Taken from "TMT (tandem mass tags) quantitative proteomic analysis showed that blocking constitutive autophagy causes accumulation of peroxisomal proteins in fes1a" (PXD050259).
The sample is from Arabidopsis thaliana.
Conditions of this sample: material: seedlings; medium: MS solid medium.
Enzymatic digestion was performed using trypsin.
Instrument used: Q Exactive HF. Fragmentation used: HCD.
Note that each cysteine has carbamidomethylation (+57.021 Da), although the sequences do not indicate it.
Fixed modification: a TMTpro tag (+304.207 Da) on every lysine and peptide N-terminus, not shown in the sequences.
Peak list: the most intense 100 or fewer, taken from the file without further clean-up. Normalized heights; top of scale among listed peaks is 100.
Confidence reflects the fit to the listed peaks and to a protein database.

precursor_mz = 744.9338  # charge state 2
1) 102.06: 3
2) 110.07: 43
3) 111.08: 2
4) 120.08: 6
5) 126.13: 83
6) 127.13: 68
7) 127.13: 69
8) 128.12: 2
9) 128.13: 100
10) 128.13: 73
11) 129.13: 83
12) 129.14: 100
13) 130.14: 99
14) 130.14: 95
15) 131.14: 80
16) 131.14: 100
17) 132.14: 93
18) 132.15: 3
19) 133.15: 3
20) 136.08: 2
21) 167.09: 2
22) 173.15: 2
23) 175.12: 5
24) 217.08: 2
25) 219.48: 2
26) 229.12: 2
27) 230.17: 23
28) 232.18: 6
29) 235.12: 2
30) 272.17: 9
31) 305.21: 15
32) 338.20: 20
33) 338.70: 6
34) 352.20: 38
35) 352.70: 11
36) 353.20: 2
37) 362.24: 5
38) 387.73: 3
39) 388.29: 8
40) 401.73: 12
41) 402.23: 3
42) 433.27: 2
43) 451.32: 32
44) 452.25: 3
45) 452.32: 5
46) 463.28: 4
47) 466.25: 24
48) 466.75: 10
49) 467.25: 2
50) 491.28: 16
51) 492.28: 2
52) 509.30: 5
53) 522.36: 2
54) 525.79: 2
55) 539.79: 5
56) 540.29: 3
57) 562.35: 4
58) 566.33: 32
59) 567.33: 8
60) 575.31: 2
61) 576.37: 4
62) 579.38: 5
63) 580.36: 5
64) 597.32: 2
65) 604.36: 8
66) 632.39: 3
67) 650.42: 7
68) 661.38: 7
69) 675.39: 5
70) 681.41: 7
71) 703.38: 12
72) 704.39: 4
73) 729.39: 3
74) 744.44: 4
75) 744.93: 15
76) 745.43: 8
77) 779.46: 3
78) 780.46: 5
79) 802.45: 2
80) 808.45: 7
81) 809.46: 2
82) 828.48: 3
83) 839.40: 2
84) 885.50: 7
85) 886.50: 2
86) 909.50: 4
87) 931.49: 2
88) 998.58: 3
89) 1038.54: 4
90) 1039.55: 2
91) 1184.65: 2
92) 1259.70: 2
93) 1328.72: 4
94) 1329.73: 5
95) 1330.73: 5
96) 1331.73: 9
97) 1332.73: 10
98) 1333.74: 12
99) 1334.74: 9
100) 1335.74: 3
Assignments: 128.13 [tag reporter] | 129.14 [tag reporter] | 131.14 [tag reporter] | 130.14 [tag reporter] | 130.14 [tag reporter] | 132.14 [tag reporter] | 129.13 [tag reporter] | 126.13 [tag reporter] | 131.14 [tag reporter] | 128.13 [tag reporter] | 127.13 [tag reporter] | 127.13 [tag reporter] | 451.32 [y1] | 491.28 [b2] | 305.21 [whole tag] | 744.93 [parent++] | 745.43 [parent++ iso1] | 604.36 [b3] | 661.38 [b4] | 885.50 [y5] | 681.41 [y3] | 808.45 [b5] | 120.08 [imm F] | 362.24 [b1] | 452.32 [y1 iso1] | 580.36 [y2] | 780.46 [a5] | 1038.54 [b7] | 463.28 [a2] | 909.50 [b6] | 562.35 [y2-H2O] | 576.37 [a3] | 132.15 [tag reporter] | 133.15 [tag reporter] | 828.48 [y4] | 102.06 [imm E] | 998.58 [y6] | 128.12 [tag reporter] | 886.50 [y5 iso1] | 492.28 [b2 iso1] | 809.46 [b5 iso1] | 1039.55 [b7 iso1]
Assignment: GEIGFTEK
How sure: 99%
Chemical formula: C55[13C]14H111N11[15N]4O20
Calculated monoisotopic mass: 1487.8481 Da
Explained intensity: 75%
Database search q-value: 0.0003
Residues the ladder does not order: none
Apparently also in the isolation window: GFGHVEFASSEEAQK, 3+, precursor 744.39. Ions: 509.30 [b2] | 566.33 [b3] | 579.38 [y2] | 650.42 [y3] | 703.38 [b4] | 779.46 [y4] | 802.45 [b5] | 931.49 [b6]